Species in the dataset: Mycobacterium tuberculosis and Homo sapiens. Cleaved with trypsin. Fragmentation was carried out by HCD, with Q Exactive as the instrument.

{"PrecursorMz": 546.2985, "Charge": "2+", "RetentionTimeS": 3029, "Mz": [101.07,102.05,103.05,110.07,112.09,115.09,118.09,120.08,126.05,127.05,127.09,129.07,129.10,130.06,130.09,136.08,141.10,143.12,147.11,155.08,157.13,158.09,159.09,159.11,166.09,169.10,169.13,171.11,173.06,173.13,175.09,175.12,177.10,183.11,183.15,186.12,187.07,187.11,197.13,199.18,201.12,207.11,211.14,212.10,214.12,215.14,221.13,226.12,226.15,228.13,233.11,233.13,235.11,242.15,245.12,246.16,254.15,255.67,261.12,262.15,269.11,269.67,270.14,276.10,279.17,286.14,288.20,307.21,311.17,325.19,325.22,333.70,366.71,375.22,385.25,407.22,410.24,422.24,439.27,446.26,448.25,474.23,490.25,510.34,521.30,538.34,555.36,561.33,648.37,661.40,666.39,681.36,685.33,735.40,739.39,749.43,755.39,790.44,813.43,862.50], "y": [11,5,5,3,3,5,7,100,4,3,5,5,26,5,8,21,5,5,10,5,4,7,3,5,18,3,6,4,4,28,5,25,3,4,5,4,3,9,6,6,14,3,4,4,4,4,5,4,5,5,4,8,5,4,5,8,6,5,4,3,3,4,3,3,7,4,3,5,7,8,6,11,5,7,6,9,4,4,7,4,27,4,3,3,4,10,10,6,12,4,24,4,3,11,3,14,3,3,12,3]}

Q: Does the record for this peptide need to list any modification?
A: Yes, report oxidation on M7.

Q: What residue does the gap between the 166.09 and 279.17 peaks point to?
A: The step is 113.08; leucine or isoleucine (L/I) has residue mass 113.08 and matches it.

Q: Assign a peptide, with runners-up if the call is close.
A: KPVNVQM(ox)LF
Reliability: almost certain, 99%

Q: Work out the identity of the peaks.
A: 101.07 immonium Q | 120.08 immonium F | 166.09 y1 | 226.15 b2 | 269.67 b5(2+) | 279.17 y2 | 307.21 b3-H2O | 311.17 internal PVN | 325.19 b6-NH3(2+) | 325.22 b3 | 333.70 b6(2+) | 407.22 b7(2+) | 410.24 internal PVNV | 422.24 b4-NH3 | 439.27 b4 | 521.30 b5-NH3 | 666.39 b6 | 685.33 internal PVNVQM(ox) | 749.43 b7-CH4SO | 813.43 b7